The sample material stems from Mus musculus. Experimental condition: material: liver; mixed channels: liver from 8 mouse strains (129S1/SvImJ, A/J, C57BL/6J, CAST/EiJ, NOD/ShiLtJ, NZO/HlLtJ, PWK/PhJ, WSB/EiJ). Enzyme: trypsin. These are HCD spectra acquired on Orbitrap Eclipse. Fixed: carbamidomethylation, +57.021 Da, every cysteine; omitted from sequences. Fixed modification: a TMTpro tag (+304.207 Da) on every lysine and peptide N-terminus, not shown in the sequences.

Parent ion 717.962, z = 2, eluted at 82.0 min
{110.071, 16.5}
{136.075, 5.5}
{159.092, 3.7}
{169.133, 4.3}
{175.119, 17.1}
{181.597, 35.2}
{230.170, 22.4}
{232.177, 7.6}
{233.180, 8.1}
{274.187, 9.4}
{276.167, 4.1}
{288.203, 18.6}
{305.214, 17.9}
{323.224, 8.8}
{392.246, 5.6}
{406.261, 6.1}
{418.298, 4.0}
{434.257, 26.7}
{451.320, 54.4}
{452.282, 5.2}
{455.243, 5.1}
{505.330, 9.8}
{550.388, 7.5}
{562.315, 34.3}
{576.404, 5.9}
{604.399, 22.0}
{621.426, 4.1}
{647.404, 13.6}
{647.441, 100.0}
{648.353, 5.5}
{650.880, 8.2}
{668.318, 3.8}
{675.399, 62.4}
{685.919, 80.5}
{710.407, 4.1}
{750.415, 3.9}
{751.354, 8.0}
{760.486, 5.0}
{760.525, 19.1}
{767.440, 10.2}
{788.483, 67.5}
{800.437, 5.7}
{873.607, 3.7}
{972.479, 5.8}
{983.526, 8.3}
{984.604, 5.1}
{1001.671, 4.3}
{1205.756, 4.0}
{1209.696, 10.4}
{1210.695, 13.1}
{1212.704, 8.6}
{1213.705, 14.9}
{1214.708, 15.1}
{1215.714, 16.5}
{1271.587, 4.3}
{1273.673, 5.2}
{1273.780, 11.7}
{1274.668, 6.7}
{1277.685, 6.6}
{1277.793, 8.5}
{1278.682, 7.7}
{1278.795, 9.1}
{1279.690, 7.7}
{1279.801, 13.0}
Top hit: EQLLPVK
Probability: 99%
Runners-up: -
Elemental formula: C54[13C]14H117N11[15N]4O17 | Calculated monoisotopic mass: 1433.9103 Da | Order taken from the database: none
Annotation: y3 = 647.44 | b4 = 788.48 | b3 = 675.40 | y1 = 451.32 | b2 = 562.32 | b1 = 434.26 | y4 = 760.53 | whole tag = 305.21 | a3 = 647.40 | y2 = 550.39 | a1 = 406.26 | int QLLP = 452.28 | b6 = 984.60 | a4 = 760.49 | y6 = 1001.67 | y5 = 873.61